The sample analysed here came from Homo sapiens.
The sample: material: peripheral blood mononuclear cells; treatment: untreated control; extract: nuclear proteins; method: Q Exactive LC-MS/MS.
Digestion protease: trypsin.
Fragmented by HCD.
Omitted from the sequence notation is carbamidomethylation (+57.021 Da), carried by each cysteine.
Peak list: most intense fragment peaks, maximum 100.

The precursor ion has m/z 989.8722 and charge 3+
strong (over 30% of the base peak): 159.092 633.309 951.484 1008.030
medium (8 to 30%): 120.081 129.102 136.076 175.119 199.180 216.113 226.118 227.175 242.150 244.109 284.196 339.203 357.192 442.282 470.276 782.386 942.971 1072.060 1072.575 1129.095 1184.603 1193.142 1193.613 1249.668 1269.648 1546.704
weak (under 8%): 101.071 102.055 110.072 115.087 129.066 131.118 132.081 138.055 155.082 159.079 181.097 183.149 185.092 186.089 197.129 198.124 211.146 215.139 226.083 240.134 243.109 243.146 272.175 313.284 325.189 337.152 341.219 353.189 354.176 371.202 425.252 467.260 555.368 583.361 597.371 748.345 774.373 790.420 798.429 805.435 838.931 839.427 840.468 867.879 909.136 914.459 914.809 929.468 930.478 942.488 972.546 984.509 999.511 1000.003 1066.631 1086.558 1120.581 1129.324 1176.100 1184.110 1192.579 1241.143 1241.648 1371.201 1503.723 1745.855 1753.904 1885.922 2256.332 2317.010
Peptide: LLGWIQNKLPQLPITNFSRDWQSGR, 99%
Elemental formula: C136H211N39O36
Theoretical neutral mass: 2966.5879 Da
Mass error: +2.3 ppm
Matched intensity: 69%
Organism: Homo sapiens
Assignments: 175.12 (y1), 633.31 (y5), 748.35 (y6), 782.39 (y13(2+)), 838.93 (y14(2+)), 951.48 (y16(2+)), 1008.03 (y17(2+)), 1129.10 (y19(2+)), 1249.67 (y21(2+)), 1371.20 (y23(2+)), 227.18 (b2), 284.20 (b3), 470.28 (b4), 583.36 (b5), 1066.63 (b9), 942.49 (y16-H2O(2+)), 942.97 (y16-NH3(2+)), 999.51 (y17-NH3(2+)), 1120.58 (y19-NH3(2+)), 1184.11 (y20-H2O(2+)), 1184.60 (y20-NH3(2+)), 1241.14 (y21-NH3(2+)), 199.18 (a2), 442.28 (a4), 555.37 (a5), 183.15 (int. LP-CO), 197.13 (int. IT-H2O), 198.12 (int. PQ-CO), 211.15 (int. LP), 215.14 (int. IT), 216.11 (int. GW-CO), 226.12 (int. PQ), 242.15 (int. IQ), 243.11 (int. QN), 243.15 (int. NK), 244.11 (int. GW), 339.20 (int. LPQ), 357.19 (int. LGW), 371.20 (int. QNK), 101.07 (imm(Q)), 120.08 (imm(F)), 159.09 (imm(W)), 1241.65 (y21-NH3(2+) isotope)